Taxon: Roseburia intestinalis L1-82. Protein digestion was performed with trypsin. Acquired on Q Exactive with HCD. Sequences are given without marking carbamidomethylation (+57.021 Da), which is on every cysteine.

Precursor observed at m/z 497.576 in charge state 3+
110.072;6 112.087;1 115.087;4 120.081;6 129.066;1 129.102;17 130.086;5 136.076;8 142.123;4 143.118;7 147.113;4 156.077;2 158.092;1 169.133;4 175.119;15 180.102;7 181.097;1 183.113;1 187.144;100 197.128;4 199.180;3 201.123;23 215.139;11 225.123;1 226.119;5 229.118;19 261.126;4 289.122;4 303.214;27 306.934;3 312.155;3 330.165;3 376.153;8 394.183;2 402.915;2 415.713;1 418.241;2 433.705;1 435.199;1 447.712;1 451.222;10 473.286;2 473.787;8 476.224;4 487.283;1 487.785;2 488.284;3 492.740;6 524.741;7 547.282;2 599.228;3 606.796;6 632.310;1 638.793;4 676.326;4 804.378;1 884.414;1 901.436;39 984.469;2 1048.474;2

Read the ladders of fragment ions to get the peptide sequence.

Converting the precursor at m/z 497.576 (3+) to neutral mass gives 1489.706 Da.

From the C-terminus, the y series, with water plus one proton (19.018) as its origin:
y1 175.119: +156.101 = R
y2 303.214: +128.095 = K
y3 418.241: +115.027 = D
y4 547.282: +129.041 = E
y5 676.326: +129.044 = E
y6 804.378: +128.052 = Q
y7 901.436: +97.058 = P
y8 1048.474: +147.038 = M(+15.99)
MH+ - last y ion: 442.24 = an unresolved gap

Start at 1.007 (a proton) and follow the b series from the N-terminus:
b2 215.139: +214.132 = perhaps L/I + T (order unknown)
b3 330.165: +115.026 = D

Across the two ladders, b 330.165 to the complement of y 1048.474: 113.08 = L/I

These singly charged ions give only part of the sequence: {214.132}DLM[Oxidation]PQEEDKR. L = Leu or Ile.

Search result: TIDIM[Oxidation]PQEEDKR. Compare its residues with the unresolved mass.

Gap 214.132 -> TI (214.132)
The peptide's calculated mass is 1489.708 Da.

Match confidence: 0.99
Peak assignments: 175.119 y_1, 303.214 y_2, 418.241 y_3, 547.282 y_4, 676.326 y_5, 804.378 y_6, 901.436 y_7, 451.222 y_7^2, 1048.474 y_8, 524.741 y_8^2, 638.793 y_10^2, 215.139 b_2, 330.165 b_3, 158.092 y_1-NH3, 394.183 y_6-NH3^2, 884.414 y_7-NH3, 984.469 y_8-CH4SO, 492.740 y_8-CH4SO^2, 606.796 y_10-CH4SO^2, 197.128 b_2-H2O, 312.155 b_3-H2O, 187.144 a_2, 201.123 int(ID-CO), 226.119 int(PQ), 229.118 int(ID), 261.126 int(IM[Oxidation]), 376.153 int(DIM[Oxidation]), 599.228 int(PQEED), 112.087 R-NH3 immonium